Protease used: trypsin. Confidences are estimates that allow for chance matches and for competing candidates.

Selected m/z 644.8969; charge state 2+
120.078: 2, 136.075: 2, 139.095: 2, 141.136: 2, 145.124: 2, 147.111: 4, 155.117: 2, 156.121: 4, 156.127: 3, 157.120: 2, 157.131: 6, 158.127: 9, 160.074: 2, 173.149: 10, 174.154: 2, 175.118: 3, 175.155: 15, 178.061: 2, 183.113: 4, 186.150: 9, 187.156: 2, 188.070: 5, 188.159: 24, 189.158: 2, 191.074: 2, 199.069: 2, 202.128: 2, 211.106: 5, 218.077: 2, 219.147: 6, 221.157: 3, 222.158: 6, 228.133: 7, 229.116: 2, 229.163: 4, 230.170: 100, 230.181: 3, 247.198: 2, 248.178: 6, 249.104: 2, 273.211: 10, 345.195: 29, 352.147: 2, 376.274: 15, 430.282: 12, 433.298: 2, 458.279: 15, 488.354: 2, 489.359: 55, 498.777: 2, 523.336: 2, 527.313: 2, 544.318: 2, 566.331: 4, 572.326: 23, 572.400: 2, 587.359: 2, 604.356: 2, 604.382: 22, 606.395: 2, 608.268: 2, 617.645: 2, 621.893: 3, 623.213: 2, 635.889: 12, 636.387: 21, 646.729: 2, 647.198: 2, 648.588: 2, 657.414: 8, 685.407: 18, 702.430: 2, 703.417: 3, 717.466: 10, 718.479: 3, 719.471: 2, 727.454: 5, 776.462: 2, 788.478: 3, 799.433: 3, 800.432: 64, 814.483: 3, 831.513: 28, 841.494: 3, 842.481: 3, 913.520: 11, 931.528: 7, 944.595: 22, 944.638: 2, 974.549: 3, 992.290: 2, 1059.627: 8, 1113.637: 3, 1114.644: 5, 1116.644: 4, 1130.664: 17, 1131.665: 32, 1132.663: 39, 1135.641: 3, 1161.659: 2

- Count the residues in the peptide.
  The peptide is 7 residues long.

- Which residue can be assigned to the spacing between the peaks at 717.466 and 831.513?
  The residue mass of asparagine (N) is 114.043, which matches the gap of 114.047.

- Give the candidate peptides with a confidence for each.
  1. (+229.16)-DINLDIK(+229.16) (fairly confident, 85%)
2. (+229.16)-DINIDLK(+229.16) (doubtful, 10%)
These differ only by I and L, which have the same mass.

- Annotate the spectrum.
  - y1, 376.274
- y2, 489.359
- y3, 604.382
- y4, 717.466
- y5, 831.513
- y6, 944.595
- b1, 345.195
- b2, 458.279
- b3, 572.326
- b4, 685.407
- b5, 800.432
- b6, 913.520
- y3-NH3, 587.359
- y5-NH3, 814.483
- a2, 430.282
- a4, 657.414
- p-H2O²⁺, 635.889
- p-NH3²⁺, 636.387
- internal IN, 228.133
- internal LD, 229.116
- intact tag, 230.170

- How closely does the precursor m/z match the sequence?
  Theoretical m/z 644.8975; mass error -0.9 ppm.

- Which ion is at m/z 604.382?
  What appears at m/z 604.382 is y3, namely the last 3 residues (DIK), charge 1+.